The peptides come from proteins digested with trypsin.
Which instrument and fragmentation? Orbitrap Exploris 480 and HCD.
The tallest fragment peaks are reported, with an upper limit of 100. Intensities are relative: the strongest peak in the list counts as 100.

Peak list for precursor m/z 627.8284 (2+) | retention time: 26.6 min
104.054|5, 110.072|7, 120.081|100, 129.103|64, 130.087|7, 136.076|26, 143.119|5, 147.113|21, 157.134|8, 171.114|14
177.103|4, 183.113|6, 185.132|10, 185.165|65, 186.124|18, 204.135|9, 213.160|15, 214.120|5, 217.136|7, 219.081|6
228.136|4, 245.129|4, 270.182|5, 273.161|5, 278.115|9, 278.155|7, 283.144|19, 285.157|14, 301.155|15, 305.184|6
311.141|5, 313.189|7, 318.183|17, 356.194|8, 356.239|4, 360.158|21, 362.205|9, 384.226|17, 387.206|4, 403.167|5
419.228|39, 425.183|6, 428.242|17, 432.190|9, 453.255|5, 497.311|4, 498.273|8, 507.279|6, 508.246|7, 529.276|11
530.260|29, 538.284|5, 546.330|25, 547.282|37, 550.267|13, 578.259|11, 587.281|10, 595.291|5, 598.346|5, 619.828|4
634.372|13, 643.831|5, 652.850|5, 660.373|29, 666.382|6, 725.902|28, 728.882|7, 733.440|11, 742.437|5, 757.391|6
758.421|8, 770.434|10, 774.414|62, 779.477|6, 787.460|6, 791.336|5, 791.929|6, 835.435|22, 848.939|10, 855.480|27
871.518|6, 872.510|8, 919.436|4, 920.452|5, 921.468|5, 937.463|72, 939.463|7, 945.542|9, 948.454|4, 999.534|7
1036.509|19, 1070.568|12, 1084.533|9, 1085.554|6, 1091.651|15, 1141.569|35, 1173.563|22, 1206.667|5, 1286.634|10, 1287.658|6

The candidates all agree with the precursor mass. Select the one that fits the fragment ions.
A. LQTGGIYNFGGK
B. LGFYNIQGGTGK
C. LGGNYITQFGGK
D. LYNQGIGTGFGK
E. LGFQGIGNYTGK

Candidate B. Looking at matched b and y ions, we get 3 for A, 12 for B, 6 for C, 3 for D and 8 for E.

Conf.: 99%
Annotation: {"y1": 147.113, "y2": 204.135, "y3": 305.184, "y4": 362.205, "y5": 419.228, "y6": 547.282, "y7": 660.373, "y8": 774.414, "y11": 1141.569, "b2": 171.114, "b3": 318.183, "b5": 595.291, "y1-H2O": 129.103, "y1-NH3": 130.087, "y2-H2O": 186.124, "y6-H2O": 529.276, "y6-NH3": 530.260, "y8-NH3": 757.391, "y9-NH3": 920.452, "b5-NH3": 578.259, "a2": 143.119, "int(NI)": 228.136, "int(YN)": 278.115, "int(FY-CO)": 283.144, "int(FY)": 311.141, "int(NIQ)": 356.194, "int(FYN)": 425.183, "imm F": 120.081, "imm Y": 136.076}
Likely co-fragmented peptide: LVGGVAVIHVGAATETEMK, charge 3, m/z 628.01; its peaks: b2 213.160, b3 270.182, y2 278.155, b6 497.311, y4 508.246, y10 1036.509, y11 1173.563